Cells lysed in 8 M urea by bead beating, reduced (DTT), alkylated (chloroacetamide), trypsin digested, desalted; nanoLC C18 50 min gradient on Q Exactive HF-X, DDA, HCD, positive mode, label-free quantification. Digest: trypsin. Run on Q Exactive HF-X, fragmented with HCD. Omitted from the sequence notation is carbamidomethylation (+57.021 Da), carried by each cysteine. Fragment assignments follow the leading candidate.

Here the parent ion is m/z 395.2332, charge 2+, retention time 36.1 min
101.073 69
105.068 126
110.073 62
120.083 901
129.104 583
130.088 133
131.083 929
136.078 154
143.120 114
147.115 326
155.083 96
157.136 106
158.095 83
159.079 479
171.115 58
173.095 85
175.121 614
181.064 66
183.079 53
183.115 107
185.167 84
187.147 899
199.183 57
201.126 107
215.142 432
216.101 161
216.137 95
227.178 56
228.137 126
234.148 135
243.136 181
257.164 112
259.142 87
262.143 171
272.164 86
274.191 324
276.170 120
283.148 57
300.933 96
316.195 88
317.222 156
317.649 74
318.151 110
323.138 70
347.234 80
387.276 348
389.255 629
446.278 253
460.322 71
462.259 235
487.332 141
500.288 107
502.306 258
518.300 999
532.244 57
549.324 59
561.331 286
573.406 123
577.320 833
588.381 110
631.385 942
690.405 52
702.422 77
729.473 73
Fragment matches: 175.121 y1; 276.170 y2; 389.255 y3; 518.300 y4; 631.385 y5; 316.195 y5++; 702.422 y6; 159.079 b2; 272.164 b3; 158.095 y1-NH3; 259.142 y2-NH3; 500.288 y4-H2O; 131.083 a2
Proposed peptides:
#1 SALELTR | near certain, 99%
PTMs: none; Error: +16.0 ppm; Intensity explained: 35%; Organism: Carnobacterium maltaromaticum; Neutral mass: 788.452 Da; Residues the ladder does not order: none